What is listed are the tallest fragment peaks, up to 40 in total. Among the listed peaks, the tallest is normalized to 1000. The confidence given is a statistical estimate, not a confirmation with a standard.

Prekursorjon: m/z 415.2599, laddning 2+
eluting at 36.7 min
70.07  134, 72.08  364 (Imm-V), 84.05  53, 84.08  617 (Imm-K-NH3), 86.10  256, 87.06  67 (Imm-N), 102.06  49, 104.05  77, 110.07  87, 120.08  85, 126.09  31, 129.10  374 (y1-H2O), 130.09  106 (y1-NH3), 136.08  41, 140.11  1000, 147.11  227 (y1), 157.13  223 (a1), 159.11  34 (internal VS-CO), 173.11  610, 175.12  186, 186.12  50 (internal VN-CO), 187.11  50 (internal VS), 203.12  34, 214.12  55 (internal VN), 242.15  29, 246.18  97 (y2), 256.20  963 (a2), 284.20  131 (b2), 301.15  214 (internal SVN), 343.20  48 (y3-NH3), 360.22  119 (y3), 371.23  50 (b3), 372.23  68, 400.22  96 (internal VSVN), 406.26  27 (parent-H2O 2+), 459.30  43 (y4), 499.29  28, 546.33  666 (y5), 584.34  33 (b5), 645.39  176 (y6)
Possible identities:
- K[Propionyl]VSVNVK	fairly high, 90%
Elemental formula: C37H68N10O11; Monoisotopic mass: 828.5069 Da; Precursor error: -2.0 ppm; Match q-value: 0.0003; Species: Homo sapiens; Residues the ladder does not order: none

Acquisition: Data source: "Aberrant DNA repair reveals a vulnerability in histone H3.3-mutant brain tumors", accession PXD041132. The analysed material came from Homo sapiens. For digestion, trypsin was used. MS/MS on Q Exactive HF, fragmentation by HCD.